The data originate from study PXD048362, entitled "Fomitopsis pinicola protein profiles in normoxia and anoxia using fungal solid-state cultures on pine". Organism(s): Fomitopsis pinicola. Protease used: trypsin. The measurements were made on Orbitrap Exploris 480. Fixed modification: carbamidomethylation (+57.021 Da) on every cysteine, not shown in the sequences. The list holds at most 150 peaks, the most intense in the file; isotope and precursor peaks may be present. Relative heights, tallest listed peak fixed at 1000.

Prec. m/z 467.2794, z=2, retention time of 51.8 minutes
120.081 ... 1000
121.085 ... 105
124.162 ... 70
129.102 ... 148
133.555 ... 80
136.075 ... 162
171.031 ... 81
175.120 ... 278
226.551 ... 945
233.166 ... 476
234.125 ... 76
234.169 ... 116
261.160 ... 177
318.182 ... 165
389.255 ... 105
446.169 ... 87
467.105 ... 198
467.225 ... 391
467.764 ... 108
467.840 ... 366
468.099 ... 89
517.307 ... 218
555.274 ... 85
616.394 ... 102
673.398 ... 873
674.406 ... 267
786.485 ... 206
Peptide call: FLGVQTLR
Confidence in the match: firm
Alternatives: -
PTMs: none; Precursor error: -0.1 ppm; Share of listed intensity explained: 57%
Fragment ions: 120.081 -> F immonium, 673.398 -> y6, 233.166 -> a2, 175.120 -> y1, 674.406 -> y6 iso1, 517.307 -> y4, 786.485 -> y7, 261.160 -> b2, 318.182 -> b3, 234.169 -> a2 iso1, 121.085 -> F immonium iso1, 389.255 -> y3